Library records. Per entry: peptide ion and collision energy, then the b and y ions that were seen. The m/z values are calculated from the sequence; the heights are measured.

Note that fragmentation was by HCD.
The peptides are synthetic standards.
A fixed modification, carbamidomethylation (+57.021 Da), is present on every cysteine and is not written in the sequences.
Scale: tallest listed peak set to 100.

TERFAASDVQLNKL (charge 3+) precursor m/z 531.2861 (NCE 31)
* 132.102,7 y1
* 231.098,5 b2
* 244.166,1 y4++
* 260.197,23 y2
* 303.156,5 b5++
* 308.195,3 y5++
* 338.674,9 b6++
* 357.729,6 y6++
* 374.240,28 y3
* 382.190,5 b7++
* 387.199,7 b3
* 439.704,28 b8++
* 487.324,41 y4
* 489.238,6 b9++
* 534.267,4 b4
* 553.267,4 b10++
* 605.304,24 b5
* 609.809,2 b11++
* 615.382,34 y5
* 676.341,28 b6
* 714.451,9 y6
* 763.373,12 b7
* 829.478,6 y7
* 878.400,100 b8
* 916.510,4 y8
* 977.469,16 b9
* 1105.527,6 b10
* 1218.611,2 b11
* 1332.654,1 b12

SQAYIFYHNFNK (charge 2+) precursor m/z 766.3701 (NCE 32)
* 147.113,5 y1
* 216.098,100 b2
* 261.156,10 y2
* 287.135,84 b3
* 408.224,7 y3
* 450.198,16 b4
* 485.233,3 y7++
* 522.267,22 y4
* 541.775,3 y8++
* 563.282,2 b5
* 623.306,3 y9++
* 658.825,4 y10++
* 659.326,33 y5
* 822.389,28 y6
* 969.458,47 y7
* 1010.473,2 b8
* 1082.542,28 y8
* 1124.516,2 b9
* 1245.605,19 y9
* 1316.642,22 y10

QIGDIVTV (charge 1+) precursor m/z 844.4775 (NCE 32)
* 219.134,21 y2
* 242.150,22 b2
* 299.171,13 b3
* 414.198,100 b4
* 527.282,73 b5
* 626.351,22 b6
* 727.398,5 b7